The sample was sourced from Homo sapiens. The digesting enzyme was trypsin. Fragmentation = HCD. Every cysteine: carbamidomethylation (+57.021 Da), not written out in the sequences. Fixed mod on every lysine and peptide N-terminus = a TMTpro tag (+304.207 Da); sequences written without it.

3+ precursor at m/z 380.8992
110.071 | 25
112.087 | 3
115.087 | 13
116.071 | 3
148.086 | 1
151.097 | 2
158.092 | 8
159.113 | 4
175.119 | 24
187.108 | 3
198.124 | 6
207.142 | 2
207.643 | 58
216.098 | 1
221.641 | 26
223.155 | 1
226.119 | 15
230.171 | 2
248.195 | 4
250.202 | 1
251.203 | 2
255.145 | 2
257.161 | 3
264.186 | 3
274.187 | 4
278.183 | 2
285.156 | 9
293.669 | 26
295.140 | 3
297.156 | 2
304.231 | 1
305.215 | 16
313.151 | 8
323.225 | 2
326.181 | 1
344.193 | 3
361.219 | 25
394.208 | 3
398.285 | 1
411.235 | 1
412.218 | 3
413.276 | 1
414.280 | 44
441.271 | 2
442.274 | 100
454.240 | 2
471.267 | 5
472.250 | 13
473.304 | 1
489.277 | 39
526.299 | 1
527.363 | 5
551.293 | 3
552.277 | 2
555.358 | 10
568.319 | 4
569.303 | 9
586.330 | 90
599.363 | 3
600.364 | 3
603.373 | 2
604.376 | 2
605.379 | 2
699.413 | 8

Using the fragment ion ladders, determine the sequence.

The precursor is at m/z 380.8992, its charge is 3+, and its neutral mass is 1139.676 Da.

y series | from C-terminus | start H2O + H+ (19.018):
y1 175.119: +156.101 = R
y2 274.187: +99.068 = V
y3 361.219: +87.032 = S
y4 489.277: +128.058 = Q
y5 586.330: +97.053 = P
y6 699.413: +113.083 = L/I
MH+ minus the last y ion: 441.27 = H with the terminal +304.21

b ladder, starting at 1.007 for a proton, read from the N-terminus:
b1 442.274: +441.267 = H with the terminal +304.21
b2 555.358: +113.084 = L/I

So the match is HLPQSVR, and its mass works out to 1139.674 Da. These steps cannot tell L from I.

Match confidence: 99%
What each peak is: y(1) 175.119; y(2) 274.187; y(3) 361.219; y(4) 489.277; y(5) 586.330; y(5)++ 293.669; y(6) 699.413; b(1) 442.274; b(1)++ 221.641; b(2) 555.358; b(2)++ 278.183; y(1)-NH3 158.092; y(2)-NH3 257.161; y(3)-NH3 344.193; y(4)-H2O 471.267; y(4)-NH3 472.250; y(5)-H2O 568.319; y(5)-NH3 569.303; y(5)-NH3++ 285.156; a(1) 414.280; a(2) 527.363; int. SV-CO 159.113; int. SV 187.108; int. PQ-CO 198.124; int. QS 216.098; int. PQ 226.119; int. PQS-H2O 295.140; int. PQS 313.151; int. PQSV 412.218; immonium H 110.071; immonium R-NH3 112.087; tag ion 305.215